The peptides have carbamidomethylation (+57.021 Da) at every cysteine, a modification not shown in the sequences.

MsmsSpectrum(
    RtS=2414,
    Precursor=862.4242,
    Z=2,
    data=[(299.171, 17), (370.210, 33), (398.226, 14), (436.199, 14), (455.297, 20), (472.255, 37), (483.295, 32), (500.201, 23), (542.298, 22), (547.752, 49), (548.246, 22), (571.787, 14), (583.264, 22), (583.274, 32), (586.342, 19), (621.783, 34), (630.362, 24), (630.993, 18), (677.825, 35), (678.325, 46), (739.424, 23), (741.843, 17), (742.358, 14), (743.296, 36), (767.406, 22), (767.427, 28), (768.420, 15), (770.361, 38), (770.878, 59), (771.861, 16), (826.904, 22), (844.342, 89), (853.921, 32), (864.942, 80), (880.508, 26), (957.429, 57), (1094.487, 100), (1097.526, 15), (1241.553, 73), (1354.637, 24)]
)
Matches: {"ALGQLFHITCFTCR": "very strong, 99%"}
Calculated mass: 1722.8334 Da; Precursor mass error: +0.2 ppm; Intensity explained: 65%; Bonds covered: 11 of 13; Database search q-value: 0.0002
Explained peaks:
ion	m/z
internal-LGQ	299.171
b4	370.210
y3	436.199
a5	455.297
b5	483.295
y8(2+)	547.752
y4	583.264
b6	630.362
y10(2+)	677.825
y10(2+) M+1	678.325
a7	739.424
y11(2+)	741.843
y5	743.296
b7	767.427
y12(2+)	770.361
y13(2+)	826.904
y6	844.342
precursor-NH3(2+)	853.921
b8	880.508
y7	957.429
y8	1094.487
y9	1241.553
y10	1354.637

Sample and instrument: The analysed material came from Ovis aries. The digestion used trypsin. Instrument of acquisition: timsTOF Pro.